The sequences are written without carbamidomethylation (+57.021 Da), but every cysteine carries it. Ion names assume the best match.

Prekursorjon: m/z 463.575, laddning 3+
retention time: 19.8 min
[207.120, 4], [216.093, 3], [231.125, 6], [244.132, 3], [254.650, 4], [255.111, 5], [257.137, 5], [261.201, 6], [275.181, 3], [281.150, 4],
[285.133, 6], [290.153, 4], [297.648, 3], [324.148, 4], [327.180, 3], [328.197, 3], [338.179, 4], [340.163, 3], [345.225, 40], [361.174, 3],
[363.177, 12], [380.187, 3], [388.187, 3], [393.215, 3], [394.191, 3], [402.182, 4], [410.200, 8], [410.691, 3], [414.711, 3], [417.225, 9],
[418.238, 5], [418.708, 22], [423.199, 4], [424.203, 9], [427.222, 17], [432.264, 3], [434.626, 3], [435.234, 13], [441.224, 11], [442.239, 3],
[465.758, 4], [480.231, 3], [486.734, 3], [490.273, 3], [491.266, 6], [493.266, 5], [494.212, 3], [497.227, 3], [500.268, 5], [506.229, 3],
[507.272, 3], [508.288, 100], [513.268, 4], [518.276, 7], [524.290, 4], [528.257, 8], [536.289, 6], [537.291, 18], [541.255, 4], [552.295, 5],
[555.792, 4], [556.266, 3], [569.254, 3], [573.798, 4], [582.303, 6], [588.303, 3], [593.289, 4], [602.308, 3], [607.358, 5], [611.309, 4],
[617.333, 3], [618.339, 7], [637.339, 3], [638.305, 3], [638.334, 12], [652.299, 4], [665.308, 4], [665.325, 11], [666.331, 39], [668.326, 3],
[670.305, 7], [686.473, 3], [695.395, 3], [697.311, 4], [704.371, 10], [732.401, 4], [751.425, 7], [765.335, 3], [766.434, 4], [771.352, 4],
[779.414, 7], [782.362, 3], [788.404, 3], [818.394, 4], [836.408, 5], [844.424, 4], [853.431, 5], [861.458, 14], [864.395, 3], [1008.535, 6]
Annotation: 244.132 (b2), 254.650 (y4++), 255.111 (int GQS(-h2o)), 328.197 (y3-NH3), 345.225 (y3), 363.177 (b3-H2O), 441.224 (b8++), 491.266 (y4-NH3), 508.288 (y4), 528.257 (b4), 607.358 (y5), 637.339 (y11++), 765.335 (b7-NH3), 782.362 (b7), 844.424 (y8-NH3), 861.458 (y8), 864.395 (b8-NH3), 1008.535 (y9)
Interpretation: DKHFGQS(-h2o)VYAVR
Posterior probability: 0.85
Not ruled out: none of these [0.15]
Elemental formula: C63H93N19O17
Share of listed intensity explained: 34%
Cleavages seen: 7 of 11
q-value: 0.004

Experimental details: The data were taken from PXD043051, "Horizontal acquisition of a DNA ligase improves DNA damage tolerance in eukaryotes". Sample species: Adineta vaga. Recorded for this sample: material: whole animal soluble protein extract. The proteins underwent trypsin digestion. The data come from timsTOF Pro.